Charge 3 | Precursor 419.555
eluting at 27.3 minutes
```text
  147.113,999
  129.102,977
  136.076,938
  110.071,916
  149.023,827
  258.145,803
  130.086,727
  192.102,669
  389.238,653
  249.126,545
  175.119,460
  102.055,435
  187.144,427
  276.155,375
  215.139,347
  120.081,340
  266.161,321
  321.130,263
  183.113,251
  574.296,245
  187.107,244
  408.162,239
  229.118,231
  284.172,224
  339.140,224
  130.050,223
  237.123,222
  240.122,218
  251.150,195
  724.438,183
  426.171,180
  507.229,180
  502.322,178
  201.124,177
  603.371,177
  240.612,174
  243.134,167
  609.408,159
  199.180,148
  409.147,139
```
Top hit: SNHSVETLLEK
Probability correct: 99%
PTMs: none
Calculated monoisotopic mass: 1255.6408 Da
Matched intensity: 48%
Cleavages seen: 7 of 10
Species: Priestia megaterium
Precursor neutral mass: 1255.643 Da
Residues whose order the peaks leave open: S1-H3, V5-E6
Marked peaks: 147.113 y1 | 129.102 y1-18 | 110.071 imm H | 258.145 y2-18 | 130.086 y1-17 | 389.238 y3 | 102.055 imm E | 276.155 y2 | 321.130 b3-18 | 408.162 b4-18 | 339.140 b3 | 426.171 b4 | 507.229 b5-18 | 502.322 y4 | 603.371 y5 | 409.147 b4-17

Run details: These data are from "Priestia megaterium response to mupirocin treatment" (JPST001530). Taxonomy: Priestia megaterium NBRC 15308 = ATCC 14581. Proteomic analysis of Priestia megaterium cells on a Q Exactive mass spectrometer. Sample details: strain: NBRC 15308 (ATCC 14581). The sample was digested using trypsin. The spectra were recorded on Q Exactive.